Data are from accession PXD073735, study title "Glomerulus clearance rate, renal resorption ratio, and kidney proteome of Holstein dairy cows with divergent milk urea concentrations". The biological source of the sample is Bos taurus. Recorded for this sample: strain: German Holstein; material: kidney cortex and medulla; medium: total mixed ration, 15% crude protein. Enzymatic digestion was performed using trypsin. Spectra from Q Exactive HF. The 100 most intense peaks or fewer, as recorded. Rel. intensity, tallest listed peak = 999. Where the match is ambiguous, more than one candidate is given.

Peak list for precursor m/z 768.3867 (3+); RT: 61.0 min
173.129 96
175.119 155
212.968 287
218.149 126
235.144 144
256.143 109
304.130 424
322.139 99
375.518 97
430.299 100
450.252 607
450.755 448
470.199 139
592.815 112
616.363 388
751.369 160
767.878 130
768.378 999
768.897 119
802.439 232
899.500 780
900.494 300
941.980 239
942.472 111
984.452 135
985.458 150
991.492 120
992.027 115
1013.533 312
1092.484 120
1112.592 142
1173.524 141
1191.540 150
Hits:
#1 ASYVAW[Dioxidation]GHSTVVNPWGEVLAK: 80%
#2 something unlisted: 20%
Peak assignments: y2 = 218.149; b3-H2O = 304.130; b3 = 322.139; y4 = 430.299; y8++ = 450.252; y8++ isotope = 450.755; int. PWGE = 470.199; y6 = 616.363; b14++ = 751.369; y7 = 802.439; y8 = 899.500; y17++ = 941.980; y18++ = 991.492; y9 = 1013.533; b10 = 1092.484; y10 = 1112.592; b11-H2O = 1173.524; b11 = 1191.540